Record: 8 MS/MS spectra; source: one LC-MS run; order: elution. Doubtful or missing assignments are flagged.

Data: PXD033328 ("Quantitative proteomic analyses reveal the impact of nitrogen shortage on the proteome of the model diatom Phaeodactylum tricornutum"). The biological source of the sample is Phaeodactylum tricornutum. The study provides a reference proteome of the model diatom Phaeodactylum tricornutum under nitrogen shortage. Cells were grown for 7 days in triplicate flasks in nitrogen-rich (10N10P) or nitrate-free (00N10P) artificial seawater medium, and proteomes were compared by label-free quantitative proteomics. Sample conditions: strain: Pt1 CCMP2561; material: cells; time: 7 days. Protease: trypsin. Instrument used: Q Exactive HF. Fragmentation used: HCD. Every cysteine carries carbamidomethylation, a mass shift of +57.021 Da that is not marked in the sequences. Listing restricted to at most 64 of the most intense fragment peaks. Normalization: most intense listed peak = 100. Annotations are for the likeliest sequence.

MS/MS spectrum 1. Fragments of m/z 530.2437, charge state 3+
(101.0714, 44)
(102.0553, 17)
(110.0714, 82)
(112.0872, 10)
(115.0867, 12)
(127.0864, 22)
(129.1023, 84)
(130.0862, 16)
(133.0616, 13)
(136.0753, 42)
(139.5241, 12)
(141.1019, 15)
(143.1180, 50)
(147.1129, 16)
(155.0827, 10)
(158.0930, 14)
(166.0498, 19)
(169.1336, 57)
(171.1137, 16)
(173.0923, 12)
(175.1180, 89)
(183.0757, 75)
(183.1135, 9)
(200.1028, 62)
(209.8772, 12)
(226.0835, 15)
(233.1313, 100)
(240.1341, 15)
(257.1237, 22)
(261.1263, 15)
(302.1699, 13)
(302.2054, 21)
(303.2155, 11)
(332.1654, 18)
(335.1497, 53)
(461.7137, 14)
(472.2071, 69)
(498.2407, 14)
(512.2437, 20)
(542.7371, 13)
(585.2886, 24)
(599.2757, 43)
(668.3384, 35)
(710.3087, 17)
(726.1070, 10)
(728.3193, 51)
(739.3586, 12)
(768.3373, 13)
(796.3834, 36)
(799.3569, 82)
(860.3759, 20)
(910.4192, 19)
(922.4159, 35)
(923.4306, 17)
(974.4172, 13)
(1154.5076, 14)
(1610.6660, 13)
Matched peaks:
ion	m/z
immonium Q	101.0714
immonium H	110.0714
immonium R-17	112.0872
y_1-17	158.0930
y_1	175.1180
b_2-17	183.0757
b_2	200.1028
b_3	257.1237
AM[Oxidation]I internal	332.1654
y_2	335.1497
y_3	472.2071
y_4	585.2886
b_7-17	710.3087
y_6-64	739.3586
y_7-64	796.3834
y_7	860.3759
y_8	974.4172
Sequence: AQGLDQNGAM[Oxidation]IHCR picked at isotope +2
Certainty: 0.98
Next best: nothing close
Source protein: MPN domain-containing protein (PTTT1_LOCUS44252, A0A8J9TKL9) | Precursor neutral mass: 1587.709 Da (M+2 peak)

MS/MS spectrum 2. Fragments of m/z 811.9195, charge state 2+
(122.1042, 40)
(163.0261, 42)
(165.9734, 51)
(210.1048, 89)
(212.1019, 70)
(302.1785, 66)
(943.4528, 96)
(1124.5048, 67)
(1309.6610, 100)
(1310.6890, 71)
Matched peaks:
ion	m/z
b_2	212.1019
y_9	943.4528
y_13	1309.6610
Sequence: NPTPAVVPTHASSTSR picked at isotope +1
Certainty: 0.50
Next best: nothing close
Precursor neutral mass: 1621.824 Da (M+1 peak)

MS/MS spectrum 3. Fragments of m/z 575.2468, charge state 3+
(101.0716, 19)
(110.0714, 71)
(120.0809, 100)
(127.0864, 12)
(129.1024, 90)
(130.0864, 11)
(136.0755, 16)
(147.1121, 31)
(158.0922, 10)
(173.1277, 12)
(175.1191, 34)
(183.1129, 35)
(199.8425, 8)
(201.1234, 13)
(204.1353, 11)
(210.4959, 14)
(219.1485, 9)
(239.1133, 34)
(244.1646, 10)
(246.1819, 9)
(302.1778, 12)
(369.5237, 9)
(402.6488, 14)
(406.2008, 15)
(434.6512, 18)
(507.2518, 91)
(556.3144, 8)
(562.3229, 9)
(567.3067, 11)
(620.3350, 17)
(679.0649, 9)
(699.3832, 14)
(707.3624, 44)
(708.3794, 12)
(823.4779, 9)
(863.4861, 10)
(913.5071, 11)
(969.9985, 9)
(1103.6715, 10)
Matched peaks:
ion	m/z
immonium H	110.0714
immonium F	120.0809
y_1-17	158.0922
SI-28 internal	173.1277
y_1	175.1191
SI-18 internal	183.1129
SI internal	201.1234
b_2	239.1133
y_4	406.2008
b_7(2+)	434.6512
y_5	507.2518
y_6	620.3350
y_7	707.3624
Sequence: THHDDM[Oxidation]DFSITSSGR picked at isotope +2
Certainty: 0.99
Next best: nothing close
Source protein: CCT domain-containing protein (PTTT1_LOCUS45202, A0A8J9X670) | Precursor neutral mass: 1722.719 Da (M+2 peak)

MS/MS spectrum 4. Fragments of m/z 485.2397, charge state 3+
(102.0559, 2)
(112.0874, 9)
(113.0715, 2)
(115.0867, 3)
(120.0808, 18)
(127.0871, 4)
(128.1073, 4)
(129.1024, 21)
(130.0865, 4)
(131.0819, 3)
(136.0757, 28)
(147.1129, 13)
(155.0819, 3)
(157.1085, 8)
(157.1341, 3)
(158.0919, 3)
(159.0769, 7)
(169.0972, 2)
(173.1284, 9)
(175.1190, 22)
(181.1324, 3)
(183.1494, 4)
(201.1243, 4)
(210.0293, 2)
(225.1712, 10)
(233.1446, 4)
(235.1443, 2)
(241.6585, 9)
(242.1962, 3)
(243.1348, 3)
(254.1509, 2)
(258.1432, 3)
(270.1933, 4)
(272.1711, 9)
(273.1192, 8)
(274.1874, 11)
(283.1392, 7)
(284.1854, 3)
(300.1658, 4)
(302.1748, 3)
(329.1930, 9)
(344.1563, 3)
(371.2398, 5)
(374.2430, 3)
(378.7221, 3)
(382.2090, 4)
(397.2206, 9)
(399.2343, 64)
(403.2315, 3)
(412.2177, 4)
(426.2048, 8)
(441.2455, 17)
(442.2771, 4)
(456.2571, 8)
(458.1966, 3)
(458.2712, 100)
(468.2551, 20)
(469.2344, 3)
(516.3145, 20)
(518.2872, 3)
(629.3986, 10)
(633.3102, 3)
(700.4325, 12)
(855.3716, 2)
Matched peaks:
ion	m/z
immonium E	102.0559
y_1-18	129.1024
y_1-17	130.0865
immonium Y	136.0757
y_1	147.1129
b_2-17	169.0972
y_2-18	258.1432
a_3	272.1711
b_3-17	283.1392
b_3	300.1658
b_4	397.2206
y_4	518.2872
y_5	633.3102
Sequence: KGNPIM[Oxidation]YDLEEK picked at isotope +1
Certainty: 0.80
Next best: nothing close
Precursor neutral mass: 1452.697 Da (M+1 peak)

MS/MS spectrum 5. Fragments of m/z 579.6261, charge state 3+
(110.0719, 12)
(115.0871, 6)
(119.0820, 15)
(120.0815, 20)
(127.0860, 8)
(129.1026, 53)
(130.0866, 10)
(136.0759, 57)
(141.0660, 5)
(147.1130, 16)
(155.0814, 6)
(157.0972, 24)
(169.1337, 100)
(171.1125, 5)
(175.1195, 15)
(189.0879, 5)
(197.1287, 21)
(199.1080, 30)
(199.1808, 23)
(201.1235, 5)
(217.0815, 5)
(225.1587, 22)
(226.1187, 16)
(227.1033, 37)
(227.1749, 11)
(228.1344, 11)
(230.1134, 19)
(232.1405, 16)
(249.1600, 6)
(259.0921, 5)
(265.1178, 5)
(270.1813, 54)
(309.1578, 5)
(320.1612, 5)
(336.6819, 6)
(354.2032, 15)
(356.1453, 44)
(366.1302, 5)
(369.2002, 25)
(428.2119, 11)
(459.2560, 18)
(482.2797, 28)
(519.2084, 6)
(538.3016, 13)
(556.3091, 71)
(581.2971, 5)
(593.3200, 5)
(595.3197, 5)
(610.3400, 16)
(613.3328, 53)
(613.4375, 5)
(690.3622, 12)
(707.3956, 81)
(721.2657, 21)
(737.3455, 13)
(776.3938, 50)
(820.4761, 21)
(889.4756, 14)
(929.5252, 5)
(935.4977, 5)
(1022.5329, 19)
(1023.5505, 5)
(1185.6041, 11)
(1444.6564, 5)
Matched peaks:
ion	m/z
immonium H	110.0719
immonium Y	136.0759
a_2	169.1337
y_1	175.1195
b_2	197.1287
y_2	232.1405
y_6(2+)	354.2032
PEE internal	356.1453
YSD internal	366.1302
y_3	369.2002
y_8-18(2+)	459.2560
y_4	482.2797
PEEY internal	519.2084
y_5-17	593.3200
y_5	610.3400
y_6-17	690.3622
y_6	707.3956
PEEYSD internal	721.2657
y_7	820.4761
y_8	935.4977
y_9	1022.5329
y_10	1185.6041
Sequence: PVPEEYSDLPQLHGR
Certainty: 0.99
Next best: nothing close
Source protein: peptidylprolyl isomerase (PHATRDRAFT_11022, B7FU48) | Precursor neutral mass: 1735.856 Da

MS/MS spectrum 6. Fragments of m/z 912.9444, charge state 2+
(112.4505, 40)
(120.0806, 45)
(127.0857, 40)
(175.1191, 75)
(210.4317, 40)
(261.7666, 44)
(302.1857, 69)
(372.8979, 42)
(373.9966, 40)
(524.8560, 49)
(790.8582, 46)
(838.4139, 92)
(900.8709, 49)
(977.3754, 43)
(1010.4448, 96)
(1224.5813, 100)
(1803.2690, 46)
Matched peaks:
ion	m/z
y_1	175.1191
y_7	838.4139
y_9	1010.4448
y_11	1224.5813
Sequence: GDVNTITIGDYTNIGDR picked at isotope +1
Certainty: 0.90
Next best: nothing close
Source protein: Gamma carbonic anhydrase family protein (PHATRDRAFT_35304, B7FY50) | Precursor neutral mass: 1823.874 Da (M+1 peak)

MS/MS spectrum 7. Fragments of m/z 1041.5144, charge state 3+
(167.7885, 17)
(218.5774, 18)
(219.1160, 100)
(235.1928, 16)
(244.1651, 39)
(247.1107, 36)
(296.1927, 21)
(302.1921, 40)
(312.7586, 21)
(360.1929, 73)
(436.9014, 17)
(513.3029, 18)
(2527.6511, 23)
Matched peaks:
ion	m/z
a_2	219.1160
y_2	244.1651
b_2	247.1107
b_3	360.1929
y_5	513.3029
Sequence: M[Oxidation]VIAGAGAIDHDQLCGLASQHFGELPTAPK picked at isotope +2
Certainty: 0.60
Next best: nothing close
Precursor neutral mass: 3121.521 Da (M+2 peak)

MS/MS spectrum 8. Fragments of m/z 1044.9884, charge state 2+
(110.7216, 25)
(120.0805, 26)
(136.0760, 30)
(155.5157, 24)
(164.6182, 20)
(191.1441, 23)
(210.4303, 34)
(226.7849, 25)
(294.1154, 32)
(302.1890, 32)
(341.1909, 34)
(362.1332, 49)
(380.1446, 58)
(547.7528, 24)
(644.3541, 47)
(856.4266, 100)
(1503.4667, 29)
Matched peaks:
ion	m/z
immonium F	120.0805
immonium Y	136.0760
y_3	341.1909
b_3-18	362.1332
b_3	380.1446
y_6	644.3541
y_8	856.4266
Sequence: YESIFAEYTQPDGFVHGK picked at isotope +1
Certainty: 0.60
Next best: nothing close
Precursor neutral mass: 2087.962 Da (M+1 peak)